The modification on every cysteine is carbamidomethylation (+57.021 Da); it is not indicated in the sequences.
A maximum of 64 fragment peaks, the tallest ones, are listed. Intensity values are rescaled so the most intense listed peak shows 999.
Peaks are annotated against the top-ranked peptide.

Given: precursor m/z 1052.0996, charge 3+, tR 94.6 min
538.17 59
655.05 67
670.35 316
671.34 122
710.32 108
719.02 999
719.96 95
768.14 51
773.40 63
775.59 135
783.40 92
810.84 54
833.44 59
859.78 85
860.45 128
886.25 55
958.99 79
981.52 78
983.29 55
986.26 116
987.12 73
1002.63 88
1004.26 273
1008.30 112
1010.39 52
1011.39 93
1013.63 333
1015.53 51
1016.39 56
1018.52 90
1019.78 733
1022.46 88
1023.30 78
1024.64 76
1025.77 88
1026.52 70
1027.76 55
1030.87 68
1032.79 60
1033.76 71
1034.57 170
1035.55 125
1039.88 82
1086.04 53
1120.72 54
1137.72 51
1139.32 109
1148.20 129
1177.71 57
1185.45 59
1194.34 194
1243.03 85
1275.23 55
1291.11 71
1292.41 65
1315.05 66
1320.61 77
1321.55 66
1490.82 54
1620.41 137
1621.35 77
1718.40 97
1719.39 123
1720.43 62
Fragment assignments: y6+ 670.35, y7+ +L 783.40, y13++ 719.02, y14++ +I 775.59, y18++ 1011.39, y22++ 1275.23, b13+ 1718.40, b16++ +PSL 1008.30, b20++ 1243.03, b13-H3PO4+ 1620.41, b13-H3PO4++ 810.84, b17-H3PO4++ 1016.39, b20-H3PO4++ 1194.34, y13-NH3++ or y13-H2O++ 710.32, b13++ or b14-H3PO4++ 859.78, precursor-H3PO4+++ 1019.78, y6+ 13C 671.34, b13-H3PO4+ 13C 1621.35, b13+ 13C 1719.39
Possible sequences:
#1 CYDS[Phospho]PPS[Phospho]S[Phospho]PEMNIPSLNNQLPVDAIR [0.70]
#2 CY[Phospho]DS[Phospho]PPSS[Phospho]PEMNIPSLNNQLPVDAIR [0.05]
The doubt is over which residue is modified.

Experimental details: Organism(s): Mus musculus. Sample conditions: material: hippocampus; time: 9 months of age; extract: TiO2-enriched phosphopeptides. Proteolytic enzyme: trypsin. How were the spectra acquired? On LTQ Orbitrap Elite, using CID. MS2 resolution: low (0.5 m/z tolerance).